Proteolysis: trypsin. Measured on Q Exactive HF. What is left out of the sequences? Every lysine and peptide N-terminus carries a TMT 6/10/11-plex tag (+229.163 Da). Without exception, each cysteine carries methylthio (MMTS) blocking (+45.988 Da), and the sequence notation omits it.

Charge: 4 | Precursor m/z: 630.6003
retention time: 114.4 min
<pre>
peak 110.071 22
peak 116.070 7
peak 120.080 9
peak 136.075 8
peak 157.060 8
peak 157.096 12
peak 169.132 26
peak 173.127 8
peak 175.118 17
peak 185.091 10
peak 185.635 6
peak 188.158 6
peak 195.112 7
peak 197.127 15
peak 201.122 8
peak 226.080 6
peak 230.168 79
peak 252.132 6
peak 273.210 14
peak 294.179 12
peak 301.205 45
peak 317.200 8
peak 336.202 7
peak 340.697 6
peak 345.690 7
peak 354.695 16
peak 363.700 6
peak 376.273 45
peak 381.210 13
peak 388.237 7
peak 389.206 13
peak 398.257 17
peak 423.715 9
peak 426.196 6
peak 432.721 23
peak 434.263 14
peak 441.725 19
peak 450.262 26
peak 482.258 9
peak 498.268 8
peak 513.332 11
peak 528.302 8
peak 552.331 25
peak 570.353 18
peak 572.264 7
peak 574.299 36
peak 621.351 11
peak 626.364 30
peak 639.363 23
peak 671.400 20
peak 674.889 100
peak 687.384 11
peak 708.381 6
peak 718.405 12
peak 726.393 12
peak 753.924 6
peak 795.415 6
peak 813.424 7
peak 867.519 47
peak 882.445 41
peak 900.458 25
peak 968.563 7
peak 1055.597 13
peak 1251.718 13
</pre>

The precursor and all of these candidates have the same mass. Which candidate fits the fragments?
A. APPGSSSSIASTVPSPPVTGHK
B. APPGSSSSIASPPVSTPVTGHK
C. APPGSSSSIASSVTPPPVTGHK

B = APPGSSSSIASPPVSTPVTGHK.

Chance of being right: 0.99
Assigned peaks: immonium H 110.071; SP-CO internal 157.096; PV-CO internal 169.132; SI-CO internal 173.127; SP internal 185.091; PP internal 195.112; PV internal 197.127; SI internal 201.122; cleaved tag 230.168; PPG internal 252.132; a1 273.210; PPV internal 294.179; b1 301.205; y4(2+) 336.202; y1 376.273; SPPV internal 381.210; b2 398.257; PPGSS internal 426.196; y6(2+) 434.263; y11(3+) 450.262; PPVST internal 482.258; y2 513.332; y8(2+) 528.302; b4 552.331; y3 570.353; b5-H2O 621.351; y10(2+) 626.364; b5 639.363; y4 671.400; y11(2+) 674.889; b6-H2O 708.381; y12(2+) 718.405; b6 726.393; y13(2+) 753.924; b7-H2O 795.415; b7 813.424; y6 867.519; b8-H2O 882.445; b8 900.458; y7 968.563; y8 1055.597; y10 1251.718